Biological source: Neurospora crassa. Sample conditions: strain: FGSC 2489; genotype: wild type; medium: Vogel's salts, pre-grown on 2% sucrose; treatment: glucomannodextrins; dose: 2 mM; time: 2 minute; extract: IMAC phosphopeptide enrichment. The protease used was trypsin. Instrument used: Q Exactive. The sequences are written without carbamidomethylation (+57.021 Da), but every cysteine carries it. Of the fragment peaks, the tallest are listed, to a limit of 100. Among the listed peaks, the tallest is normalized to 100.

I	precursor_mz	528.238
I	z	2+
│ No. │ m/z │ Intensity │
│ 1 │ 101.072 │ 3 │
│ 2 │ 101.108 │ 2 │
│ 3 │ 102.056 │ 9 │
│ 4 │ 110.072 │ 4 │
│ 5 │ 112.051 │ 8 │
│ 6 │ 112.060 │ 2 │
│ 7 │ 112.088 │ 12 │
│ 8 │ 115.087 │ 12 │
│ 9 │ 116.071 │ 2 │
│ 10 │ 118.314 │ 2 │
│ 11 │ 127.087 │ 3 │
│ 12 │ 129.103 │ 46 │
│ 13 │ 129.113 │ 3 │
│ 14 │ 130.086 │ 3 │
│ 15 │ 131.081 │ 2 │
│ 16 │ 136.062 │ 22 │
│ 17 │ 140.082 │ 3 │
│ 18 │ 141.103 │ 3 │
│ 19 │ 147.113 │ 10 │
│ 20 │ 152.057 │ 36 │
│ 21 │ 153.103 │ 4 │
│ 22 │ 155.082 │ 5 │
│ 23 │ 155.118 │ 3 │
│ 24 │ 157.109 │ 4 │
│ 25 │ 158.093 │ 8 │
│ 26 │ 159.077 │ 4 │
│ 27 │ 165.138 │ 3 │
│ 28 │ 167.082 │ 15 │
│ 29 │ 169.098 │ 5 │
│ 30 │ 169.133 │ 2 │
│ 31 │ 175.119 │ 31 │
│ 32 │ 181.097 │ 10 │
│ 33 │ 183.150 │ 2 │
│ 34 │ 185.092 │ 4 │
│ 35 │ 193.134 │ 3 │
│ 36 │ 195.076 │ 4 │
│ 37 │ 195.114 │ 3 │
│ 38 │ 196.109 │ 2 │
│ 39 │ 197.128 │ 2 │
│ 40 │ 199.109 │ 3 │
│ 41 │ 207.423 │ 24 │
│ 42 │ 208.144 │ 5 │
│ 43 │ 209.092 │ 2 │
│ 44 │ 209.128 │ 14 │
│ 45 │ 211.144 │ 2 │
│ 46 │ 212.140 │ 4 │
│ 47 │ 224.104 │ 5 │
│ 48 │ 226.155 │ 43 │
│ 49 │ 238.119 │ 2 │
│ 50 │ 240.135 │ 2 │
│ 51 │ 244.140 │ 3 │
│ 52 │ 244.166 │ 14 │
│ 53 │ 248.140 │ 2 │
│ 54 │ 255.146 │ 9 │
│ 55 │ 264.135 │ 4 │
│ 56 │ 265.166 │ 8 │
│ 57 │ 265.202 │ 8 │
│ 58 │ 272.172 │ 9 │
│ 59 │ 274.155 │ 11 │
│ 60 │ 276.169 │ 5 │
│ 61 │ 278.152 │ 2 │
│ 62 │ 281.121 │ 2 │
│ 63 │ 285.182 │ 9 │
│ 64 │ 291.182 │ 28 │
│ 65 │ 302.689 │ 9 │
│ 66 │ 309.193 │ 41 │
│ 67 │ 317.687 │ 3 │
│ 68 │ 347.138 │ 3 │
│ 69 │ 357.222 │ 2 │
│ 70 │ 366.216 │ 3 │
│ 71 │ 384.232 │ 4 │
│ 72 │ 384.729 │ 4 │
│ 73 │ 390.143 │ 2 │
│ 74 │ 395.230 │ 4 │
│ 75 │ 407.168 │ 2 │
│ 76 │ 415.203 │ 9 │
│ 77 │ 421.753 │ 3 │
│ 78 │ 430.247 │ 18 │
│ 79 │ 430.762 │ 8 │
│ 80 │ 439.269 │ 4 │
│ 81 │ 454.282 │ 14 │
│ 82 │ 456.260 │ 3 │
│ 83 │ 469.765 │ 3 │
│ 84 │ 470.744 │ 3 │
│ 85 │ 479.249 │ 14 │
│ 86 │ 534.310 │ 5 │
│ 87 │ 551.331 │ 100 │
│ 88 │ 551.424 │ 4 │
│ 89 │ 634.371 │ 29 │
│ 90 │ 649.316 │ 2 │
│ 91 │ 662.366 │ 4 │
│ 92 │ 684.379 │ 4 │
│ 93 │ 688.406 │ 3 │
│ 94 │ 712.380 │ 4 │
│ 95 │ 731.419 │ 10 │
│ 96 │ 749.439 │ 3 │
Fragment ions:
| m/z | ion |
|---|---|
| 175.119 | y1 |
| 649.316 | y5 |
| 226.155 | b2 |
| 407.168 | b3 |
| 157.109 | y1-H2O |
| 158.093 | y1-NH3 |
| 244.140 | y2-H3PO4 |
| 357.222 | y3-H3PO4 |
| 454.282 | y4-H3PO4 |
| 551.331 | y5-H3PO4 |
| 276.169 | y5-H3PO4^2 |
| 415.203 | y7-H3PO4^2 |
| 208.144 | b2-H2O |
| 209.128 | b2-NH3 |
| 309.193 | b3-H3PO4 |
| 390.143 | b3-NH3 |
| 101.108 | a1 |
| 479.249 | parent-H3PO4^2 |
| 112.088 | immonium R-NH3 |
| 129.113 | immonium R |
Candidate: KPT[+79.9663]PPIS[+79.9663]R
Confidence: 0.99
PTMs: phosphorylation on T3 and phosphorylation on S7; Molecular formula: C40H72N12O17P2; Calculated monoisotopic mass: 1054.4614 Da; Matched intensity: 37%; Cleavages seen: 3 of 7; Protein's organism: Neurospora crassa; Observed mass: 1054.461 Da; Stretches of unproven order: K1-P2, P4-S7